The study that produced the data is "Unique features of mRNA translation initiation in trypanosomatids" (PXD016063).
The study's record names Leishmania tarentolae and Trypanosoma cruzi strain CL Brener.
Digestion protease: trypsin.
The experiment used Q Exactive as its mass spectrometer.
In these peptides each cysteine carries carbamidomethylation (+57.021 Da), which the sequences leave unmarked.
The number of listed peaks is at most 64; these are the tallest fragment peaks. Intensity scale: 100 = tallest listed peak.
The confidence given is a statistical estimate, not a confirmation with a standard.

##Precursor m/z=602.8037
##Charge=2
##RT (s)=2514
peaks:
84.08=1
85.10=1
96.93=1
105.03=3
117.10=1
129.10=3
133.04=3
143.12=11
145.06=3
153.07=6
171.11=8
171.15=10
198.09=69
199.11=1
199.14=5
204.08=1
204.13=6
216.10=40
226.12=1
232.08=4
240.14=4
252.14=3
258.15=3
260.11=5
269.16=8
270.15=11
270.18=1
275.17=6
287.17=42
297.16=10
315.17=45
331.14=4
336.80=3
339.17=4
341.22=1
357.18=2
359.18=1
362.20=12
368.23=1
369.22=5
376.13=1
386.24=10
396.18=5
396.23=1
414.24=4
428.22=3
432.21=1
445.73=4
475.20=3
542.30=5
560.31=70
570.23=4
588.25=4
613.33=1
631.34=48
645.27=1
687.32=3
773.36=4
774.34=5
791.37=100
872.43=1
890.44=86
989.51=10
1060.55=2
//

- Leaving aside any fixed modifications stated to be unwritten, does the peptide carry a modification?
  No, none.

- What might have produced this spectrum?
  1. GSAVVCAPTSAGK - very strong

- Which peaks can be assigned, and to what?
  y8 791.37
y9 890.44
y6 560.31
b3-H2O 198.09
y7 631.34
b4 315.17
a4 287.17
b3 216.10
y4 362.20
int(AV-CO) 143.12
int(APT) 270.15
y10 989.51
a5 386.24
b4-H2O 297.16
int(VV-CO) 171.15
int(AV) 171.11
y3 275.17
y2 204.13
y8-NH3 774.34
y6-H2O 542.30
int(VC) 260.11
int(VV) 199.14
b5 414.24
int(VCA) 331.14
y8-H2O 773.36
y9^2 445.73
int(CA) 232.08
b2 145.06
int(APT-H2O) 252.14
y3-NH3 258.15
Imm-C(cam) 133.04
y1-H2O 129.10
y11 1060.55
int(APTS) 357.18
int(VVC) 359.18
y7-H2O 613.33
int(AVV) 270.18
int(CA-CO) 204.08
int(PT) 199.11
y9-H2O 872.43
Imm-K-NH3 84.08

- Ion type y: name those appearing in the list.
  y2, y3, y4, y6, y7, y8, y9, y10 and y11.